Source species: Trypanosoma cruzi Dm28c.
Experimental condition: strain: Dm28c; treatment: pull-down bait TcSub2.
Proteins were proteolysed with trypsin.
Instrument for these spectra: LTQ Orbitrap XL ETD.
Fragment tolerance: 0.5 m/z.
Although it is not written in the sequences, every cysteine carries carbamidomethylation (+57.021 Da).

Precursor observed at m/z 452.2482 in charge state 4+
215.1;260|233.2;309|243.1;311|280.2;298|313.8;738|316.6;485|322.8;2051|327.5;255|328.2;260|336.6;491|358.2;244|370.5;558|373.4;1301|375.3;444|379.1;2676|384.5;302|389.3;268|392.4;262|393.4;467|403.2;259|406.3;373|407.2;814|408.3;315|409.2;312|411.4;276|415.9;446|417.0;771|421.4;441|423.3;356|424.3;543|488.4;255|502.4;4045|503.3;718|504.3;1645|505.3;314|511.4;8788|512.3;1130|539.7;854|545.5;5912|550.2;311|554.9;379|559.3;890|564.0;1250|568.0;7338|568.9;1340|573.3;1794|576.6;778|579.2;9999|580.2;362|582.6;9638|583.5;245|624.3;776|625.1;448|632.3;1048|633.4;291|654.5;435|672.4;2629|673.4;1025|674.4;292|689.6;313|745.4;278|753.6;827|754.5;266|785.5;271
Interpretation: ATKEELLEFLKPMEK
Probability: 99%
Mods: none; Calculated mass: 1804.9645 Da; Mass error: -0.4 ppm; Explained intensity: 43%; Bond coverage: 9 of 14; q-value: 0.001; Neutral mass: 1804.964 Da; Stretches of unproven order: A1-T2, E8-F9, M13-K15
Fragment ions: y6^2 at 373.4, y9^3 at 379.1, y3 at 407.2, y3 iso1 at 408.3, y4 at 504.3, y4 iso1 at 505.3, y8^2 at 511.4, y13^3 at 545.5, b5 at 559.3, y9^2 at 568.0, y5 at 632.3, y5 iso1 at 633.4, b6 at 672.4, b6 iso1 at 673.4, y6 at 745.4, y12^2 at 753.6, b7 at 785.5